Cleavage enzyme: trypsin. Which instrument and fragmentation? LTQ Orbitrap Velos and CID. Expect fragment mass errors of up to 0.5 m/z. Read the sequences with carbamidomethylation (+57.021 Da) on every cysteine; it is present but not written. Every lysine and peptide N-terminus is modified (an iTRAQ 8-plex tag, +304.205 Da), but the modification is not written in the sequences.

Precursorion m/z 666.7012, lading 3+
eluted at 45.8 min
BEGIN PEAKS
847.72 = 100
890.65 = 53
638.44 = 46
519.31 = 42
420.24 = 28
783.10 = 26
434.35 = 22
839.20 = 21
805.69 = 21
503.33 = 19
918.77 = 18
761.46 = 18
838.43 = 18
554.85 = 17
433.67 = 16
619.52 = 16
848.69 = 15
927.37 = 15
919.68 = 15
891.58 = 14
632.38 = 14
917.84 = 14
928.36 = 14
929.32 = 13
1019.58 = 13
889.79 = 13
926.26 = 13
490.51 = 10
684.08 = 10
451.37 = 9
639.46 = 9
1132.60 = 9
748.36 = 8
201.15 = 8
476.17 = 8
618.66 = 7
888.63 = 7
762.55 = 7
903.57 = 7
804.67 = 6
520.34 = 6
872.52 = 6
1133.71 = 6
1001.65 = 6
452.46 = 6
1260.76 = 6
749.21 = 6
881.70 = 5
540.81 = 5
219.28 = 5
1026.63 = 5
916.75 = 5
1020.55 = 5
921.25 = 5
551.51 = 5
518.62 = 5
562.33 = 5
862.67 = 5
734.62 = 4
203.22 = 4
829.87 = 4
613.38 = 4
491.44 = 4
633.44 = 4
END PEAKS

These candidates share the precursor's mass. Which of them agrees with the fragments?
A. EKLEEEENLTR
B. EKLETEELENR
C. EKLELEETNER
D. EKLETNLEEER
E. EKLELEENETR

A, peptide EKLEEEENLTR. Number of matched b and y ions: 15 for A, 9 for B, 10 for C, 10 for D and 10 for E.

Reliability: 0.99
Peak assignments: 503.33 (y4) | 632.38 (y5) | 761.46 (y6) | 890.65 (y7) | 1019.58 (y8) | 1132.60 (y9) | 783.10 (y10 2+) | 434.35 (b1) | 490.51 (b3 2+) | 554.85 (b4 2+) | 619.52 (b5 2+) | 684.08 (b6 2+) | 748.36 (b7 2+) | 805.69 (b8 2+) | 872.52 (y7-H2O) | 903.57 (b10-H2O 2+) | 633.44 (y5 iso1) | 762.55 (y6 iso1) | 891.58 (y7 iso1) | 1020.55 (y8 iso1) | 1133.71 (y9 iso1)